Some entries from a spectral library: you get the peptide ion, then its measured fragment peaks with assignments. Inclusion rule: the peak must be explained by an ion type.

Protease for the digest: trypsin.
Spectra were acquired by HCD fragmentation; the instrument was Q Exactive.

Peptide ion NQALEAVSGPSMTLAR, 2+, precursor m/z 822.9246
157.134 12 int AL-CO
175.119 33 y_1
185.129 12 int AL
200.102 12 int QA
201.087 12 int EA
215.138 10 int TL
226.082 16 b_2-NH3
243.109 62 b_2
258.144 13 int AVS
314.145 68 b_3
427.231 15 b_4
556.273 14 b_5
627.314 22 b_6
709.358 11 b_7-NH3
726.382 14 b_7
758.383 47 y_7-NH3
775.414 30 y_7
832.435 53 y_8
919.467 100 y_9
1018.536 41 y_10
1089.571 41 y_11
1218.615 47 y_12
1331.704 27 y_13
1402.736 22 y_14
Conf.: 0.99